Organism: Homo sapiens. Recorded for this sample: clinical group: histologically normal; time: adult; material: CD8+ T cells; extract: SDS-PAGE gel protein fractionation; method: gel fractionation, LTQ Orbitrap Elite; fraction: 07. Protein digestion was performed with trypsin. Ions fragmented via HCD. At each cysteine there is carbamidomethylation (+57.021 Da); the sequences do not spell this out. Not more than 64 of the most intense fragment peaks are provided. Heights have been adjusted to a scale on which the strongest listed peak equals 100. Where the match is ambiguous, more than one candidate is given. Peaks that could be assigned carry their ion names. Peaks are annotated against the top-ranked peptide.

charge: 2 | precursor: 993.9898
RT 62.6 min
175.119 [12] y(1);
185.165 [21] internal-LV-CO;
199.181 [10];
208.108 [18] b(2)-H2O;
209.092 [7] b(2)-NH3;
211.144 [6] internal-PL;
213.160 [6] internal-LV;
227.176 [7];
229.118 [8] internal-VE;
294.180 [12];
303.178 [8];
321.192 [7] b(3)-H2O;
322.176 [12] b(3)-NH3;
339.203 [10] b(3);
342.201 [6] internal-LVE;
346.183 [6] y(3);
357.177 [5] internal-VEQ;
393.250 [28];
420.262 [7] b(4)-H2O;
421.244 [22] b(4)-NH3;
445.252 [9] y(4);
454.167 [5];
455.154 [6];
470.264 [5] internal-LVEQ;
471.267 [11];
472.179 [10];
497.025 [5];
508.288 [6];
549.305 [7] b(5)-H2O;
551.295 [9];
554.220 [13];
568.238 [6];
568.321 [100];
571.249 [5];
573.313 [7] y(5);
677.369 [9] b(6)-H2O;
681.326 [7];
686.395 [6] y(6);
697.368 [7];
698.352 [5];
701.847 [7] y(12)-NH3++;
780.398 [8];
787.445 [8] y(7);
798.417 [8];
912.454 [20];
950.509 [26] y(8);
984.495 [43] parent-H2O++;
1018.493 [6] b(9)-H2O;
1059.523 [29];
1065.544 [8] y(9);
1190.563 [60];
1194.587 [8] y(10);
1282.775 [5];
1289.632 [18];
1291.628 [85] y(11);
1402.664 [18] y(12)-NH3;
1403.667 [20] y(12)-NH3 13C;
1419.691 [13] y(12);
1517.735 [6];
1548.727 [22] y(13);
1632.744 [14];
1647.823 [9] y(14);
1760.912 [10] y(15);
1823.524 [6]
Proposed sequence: QPLVEQPEDYTLQVNGR with an M+1 precursor, very likely
PTMs: none | Elemental formula: C86H136N24O30 | Calculated mass: 1984.9854 Da | Intensity explained: 52% | Bonds covered: 14 of 16 | Source protein: Phosphatidylinositol 4,5-bisphosphate 3-kinase catalytic subunit delta isoform (PIK3CD, O00329) | Neutral mass: 1985.965 Da (M+1 peak) | Order not fixed by the main ion series: Q1-P2, N15-G16